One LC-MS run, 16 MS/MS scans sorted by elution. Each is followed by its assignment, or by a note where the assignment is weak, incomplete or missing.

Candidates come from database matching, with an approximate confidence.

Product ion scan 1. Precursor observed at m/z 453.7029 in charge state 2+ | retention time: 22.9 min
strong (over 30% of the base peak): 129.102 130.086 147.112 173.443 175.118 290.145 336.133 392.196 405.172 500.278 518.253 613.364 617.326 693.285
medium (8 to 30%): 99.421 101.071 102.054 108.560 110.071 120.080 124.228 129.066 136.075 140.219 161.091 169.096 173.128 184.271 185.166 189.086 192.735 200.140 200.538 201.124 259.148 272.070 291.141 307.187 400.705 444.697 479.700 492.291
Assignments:
101.07 a1
175.12 y1
272.07 b2-H2O
290.15 y2
405.17 y3
444.70 prec-H2O²⁺
518.25 y4
617.33 y5
Putative peptide: QC[+58.0055]VIDDR, 90%

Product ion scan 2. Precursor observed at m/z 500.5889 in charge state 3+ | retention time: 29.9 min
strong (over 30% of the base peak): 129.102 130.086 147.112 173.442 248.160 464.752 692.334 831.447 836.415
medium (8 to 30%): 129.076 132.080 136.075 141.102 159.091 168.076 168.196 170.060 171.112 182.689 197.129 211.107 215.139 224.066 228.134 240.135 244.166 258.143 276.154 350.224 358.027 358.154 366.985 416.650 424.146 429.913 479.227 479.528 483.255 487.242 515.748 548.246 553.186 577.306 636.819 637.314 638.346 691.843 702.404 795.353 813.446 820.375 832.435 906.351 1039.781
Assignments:
129.10 y1-H2O
130.09 y1-NH3
147.11 y1
211.11 b2-NH3
228.13 b2
248.16 y2
487.24 y9²⁺
515.75 y10²⁺
636.82 y12²⁺
691.84 y13-H2O²⁺
692.33 y13-NH3²⁺
836.42 y8
Putative peptide: VQELGHGC[+58.0055]SALVTK, 90%

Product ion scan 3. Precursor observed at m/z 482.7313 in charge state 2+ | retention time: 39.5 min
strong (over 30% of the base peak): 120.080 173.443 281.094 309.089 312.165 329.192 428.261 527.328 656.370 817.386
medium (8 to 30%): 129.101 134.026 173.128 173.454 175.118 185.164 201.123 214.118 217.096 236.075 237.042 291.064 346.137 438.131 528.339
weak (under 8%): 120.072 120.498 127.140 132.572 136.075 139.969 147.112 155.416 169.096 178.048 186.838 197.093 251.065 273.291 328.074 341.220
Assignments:
120.08 immonium F
175.12 y1
281.09 a2
291.06 int. C[+58.0055]E
309.09 b2
312.17 y3-NH3
329.19 y3
428.26 y4
438.13 b3
527.33 y5
656.37 y6
817.39 y7
Putative peptide: FC[+58.0055]EVVPGR, 90%

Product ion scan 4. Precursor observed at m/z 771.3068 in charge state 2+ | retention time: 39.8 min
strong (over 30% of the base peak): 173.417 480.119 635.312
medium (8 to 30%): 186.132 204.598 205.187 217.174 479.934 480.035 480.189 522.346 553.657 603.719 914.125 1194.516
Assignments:
635.31 y5
1194.52 y10
Putative peptide: C[+58.0055]GEDEDTVPAEYR, 60%; else something unlisted, 40%

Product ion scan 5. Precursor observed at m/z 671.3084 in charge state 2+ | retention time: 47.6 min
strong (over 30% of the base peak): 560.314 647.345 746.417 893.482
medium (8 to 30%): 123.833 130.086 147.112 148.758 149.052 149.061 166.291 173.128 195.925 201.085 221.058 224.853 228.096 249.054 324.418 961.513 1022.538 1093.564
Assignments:
201.09 int. AE
221.06 a2
249.05 b2
560.31 y5
647.35 y6
746.42 y7
893.48 y8
1022.54 y9
1093.56 y10
Putative peptide: SC[+58.0055]AEFVSGSQLR, 90%

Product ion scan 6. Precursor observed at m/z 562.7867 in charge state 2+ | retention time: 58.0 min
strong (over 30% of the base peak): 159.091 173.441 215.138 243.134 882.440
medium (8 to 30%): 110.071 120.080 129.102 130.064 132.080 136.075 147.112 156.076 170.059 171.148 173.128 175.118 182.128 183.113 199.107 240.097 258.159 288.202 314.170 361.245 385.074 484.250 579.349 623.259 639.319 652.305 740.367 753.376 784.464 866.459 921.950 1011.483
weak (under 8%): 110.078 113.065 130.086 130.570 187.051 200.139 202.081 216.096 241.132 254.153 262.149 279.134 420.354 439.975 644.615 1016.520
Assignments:
120.08 immonium F
129.10 y1-H2O
130.09 y1-NH3
147.11 y1
215.14 a2
243.13 b2
314.17 b3
361.25 y3
579.35 y5
740.37 y6
882.44 y8
1011.48 y9
Putative peptide: IEAAC[+58.0055]FATIK, 90%

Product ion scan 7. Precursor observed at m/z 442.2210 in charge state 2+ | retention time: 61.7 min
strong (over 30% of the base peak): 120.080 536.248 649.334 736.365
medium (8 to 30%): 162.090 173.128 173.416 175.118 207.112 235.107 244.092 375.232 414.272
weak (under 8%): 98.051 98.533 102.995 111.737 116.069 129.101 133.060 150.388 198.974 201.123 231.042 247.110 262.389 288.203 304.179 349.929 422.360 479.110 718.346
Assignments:
120.08 immonium F
173.13 int. SL-CO
175.12 y1
201.12 int. SL
207.11 a2
235.11 b2
288.20 y2
375.23 y3
536.25 y4
649.33 y5
718.35 y6-H2O
736.37 y6
Putative peptide: FSLC[+58.0055]SIR, 90%

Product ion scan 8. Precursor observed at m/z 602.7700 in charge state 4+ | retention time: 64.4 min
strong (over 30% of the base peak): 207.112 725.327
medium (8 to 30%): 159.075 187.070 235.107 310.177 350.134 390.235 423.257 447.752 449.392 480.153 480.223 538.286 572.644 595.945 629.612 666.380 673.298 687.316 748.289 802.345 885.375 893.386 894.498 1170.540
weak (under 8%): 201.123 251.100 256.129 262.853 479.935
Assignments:
159.08 int. DA-CO
187.07 int. DA
207.11 a2
235.11 b2
310.18 y2
350.13 b3
390.24 y6²⁺
423.26 y3
447.75 y7²⁺
538.29 y4
595.95 y14³⁺
629.61 y15³⁺
666.38 y5
725.33 y18³⁺
894.50 y7
1170.54 y9
Putative peptide: AYDATTHFETTC[+58.0055]DDIKDIYK, 90%

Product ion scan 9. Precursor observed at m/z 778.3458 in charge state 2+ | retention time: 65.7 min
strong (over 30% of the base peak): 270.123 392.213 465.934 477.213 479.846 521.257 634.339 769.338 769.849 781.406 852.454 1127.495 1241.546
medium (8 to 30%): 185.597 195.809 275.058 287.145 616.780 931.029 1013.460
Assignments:
287.15 a2
392.21 y4
521.26 y5
634.34 y6
769.34 prec-H2O²⁺
781.41 y7
852.45 y8
1013.46 y9
1127.50 y10
1241.55 y11
Putative peptide: QWNNC[+58.0055]AFLESSAK, 90%

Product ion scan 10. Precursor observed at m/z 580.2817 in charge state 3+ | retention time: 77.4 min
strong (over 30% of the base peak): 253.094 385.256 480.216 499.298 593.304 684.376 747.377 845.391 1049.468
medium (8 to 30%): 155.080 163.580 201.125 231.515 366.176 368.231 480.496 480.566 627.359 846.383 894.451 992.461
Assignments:
155.08 int. PG
253.09 b2
366.18 b3
368.23 y3-NH3
385.26 y3
480.22 b4
499.30 y4
593.30 b5
627.36 y5
684.38 y6
747.38 b7
845.39 y7
894.45 b8
992.46 y8
Putative peptide: DHINLPGFC[+58.0055]GQNPLR, 90%

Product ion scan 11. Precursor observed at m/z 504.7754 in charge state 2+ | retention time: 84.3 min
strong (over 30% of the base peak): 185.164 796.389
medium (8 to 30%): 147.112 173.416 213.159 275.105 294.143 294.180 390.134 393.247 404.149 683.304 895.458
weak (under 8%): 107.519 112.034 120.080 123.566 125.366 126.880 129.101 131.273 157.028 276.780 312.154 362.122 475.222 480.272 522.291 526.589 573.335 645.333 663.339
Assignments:
120.08 immonium F
129.10 y1-H2O
147.11 y1
185.16 a2
213.16 b2
275.11 int. LC[+58.0055]
294.18 y2
390.13 int. C[+58.0055]EV
393.25 y3
404.15 int. LC[+58.0055]E
522.29 y4
683.30 y5
796.39 y6
895.46 y7
Putative peptide: LVLC[+58.0055]EVFK, 90%

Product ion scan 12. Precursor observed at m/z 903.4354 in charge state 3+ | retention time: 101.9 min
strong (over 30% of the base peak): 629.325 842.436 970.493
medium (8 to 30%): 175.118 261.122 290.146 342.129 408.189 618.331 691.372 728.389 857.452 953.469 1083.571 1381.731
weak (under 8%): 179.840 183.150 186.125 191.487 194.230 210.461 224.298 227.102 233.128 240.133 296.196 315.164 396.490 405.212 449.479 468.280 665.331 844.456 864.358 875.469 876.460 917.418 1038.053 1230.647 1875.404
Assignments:
175.12 y1
227.10 int. PE
233.13 int. PY-CO
240.13 b2-H2O
261.12 int. PY
290.15 y2
315.16 y5²⁺
342.13 int. PED
408.19 int. PYF
618.33 int. PYFPI
629.33 y5
665.33 b5
728.39 y6
842.44 y7
857.45 b7-H2O
875.47 b7
917.42 y15²⁺
953.47 y8-NH3
970.49 y8
1083.57 y9
1230.65 y10
Putative peptide: EKPYFPIPEDC[+58.0055]TFIQNVPLEDR, 90%

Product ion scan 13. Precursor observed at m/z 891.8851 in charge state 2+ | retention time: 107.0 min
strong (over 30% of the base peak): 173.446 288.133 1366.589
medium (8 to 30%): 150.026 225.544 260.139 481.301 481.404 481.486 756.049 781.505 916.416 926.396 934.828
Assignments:
260.14 a2
288.13 b2
926.40 y7
1366.59 y11
Putative peptide: TWEPEDVC[+58.0055]SFLENR, 60%; else something unlisted, 40%

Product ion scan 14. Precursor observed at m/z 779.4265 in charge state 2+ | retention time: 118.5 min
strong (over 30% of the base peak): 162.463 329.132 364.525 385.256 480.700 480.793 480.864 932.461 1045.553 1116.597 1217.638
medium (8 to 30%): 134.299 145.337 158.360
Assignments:
385.26 y3
932.46 y7
1045.55 y8
1116.60 y9
1217.64 y10
Putative peptide: LAGVTALSC[+58.0055]WLPLR, 90%

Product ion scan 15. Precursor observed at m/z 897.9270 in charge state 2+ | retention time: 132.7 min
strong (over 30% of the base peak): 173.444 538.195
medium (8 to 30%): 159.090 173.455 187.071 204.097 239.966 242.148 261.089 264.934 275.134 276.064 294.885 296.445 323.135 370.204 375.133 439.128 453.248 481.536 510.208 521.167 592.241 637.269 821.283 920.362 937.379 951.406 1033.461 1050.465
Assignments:
159.09 immonium W
187.07 y2-NH3
204.10 y2
242.15 int. IQ
261.09 b2
275.13 y3
276.06 int. C[+58.0055]N
370.20 y4-H2O
375.13 b3
439.13 int. C[+58.0055]NY
521.17 b4-NH3
538.20 b4
637.27 b5
920.36 b7-NH3
937.38 b7
1050.47 b8
Putative peptide: VC[+58.0055]NYVNWIQQTIAAN, 90%

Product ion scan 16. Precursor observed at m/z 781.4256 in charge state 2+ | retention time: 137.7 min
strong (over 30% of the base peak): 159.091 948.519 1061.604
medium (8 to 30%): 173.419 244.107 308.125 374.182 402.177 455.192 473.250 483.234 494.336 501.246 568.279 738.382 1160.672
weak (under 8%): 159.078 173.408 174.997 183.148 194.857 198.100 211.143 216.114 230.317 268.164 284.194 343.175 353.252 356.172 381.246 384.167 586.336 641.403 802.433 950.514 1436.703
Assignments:
159.08 b2
159.09 immonium W
183.15 int. IP-CO
211.14 int. IP
216.11 int. GW-CO
244.11 int. GW
268.16 int. PIG
284.19 int. IGL
308.13 y2
343.18 int. GWV
374.18 a4
381.25 int. IPIG
384.17 b4-H2O
402.18 b4
455.19 y3
473.25 a5
483.23 b5-H2O
494.34 int. PIGLL
501.25 b5
568.28 y4
641.40 int. PIGLLF
738.38 y6
948.52 y8
1061.60 y9
1160.67 y10
Putative peptide: SAGWVIPIGLLFC[+58.0055]K, 90%

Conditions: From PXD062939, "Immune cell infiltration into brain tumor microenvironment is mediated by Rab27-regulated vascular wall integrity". Taxonomy: Mus musculus. The study asks how the small GTPase Rab27 shapes brain vascular integrity and immune cell entry into brain tumors. CD31-positive endothelial cells were sorted from brains of Rab27a/b double heterozygous and double knockout mice, from normal brain and from GL261 glioma tumors, and compared by label-free proteomics. Sample conditions: genotype: Rab27a/b double heterozygous; time: 3 months of age. The peptides result from digestion with trypsin. Run on Orbitrap Fusion.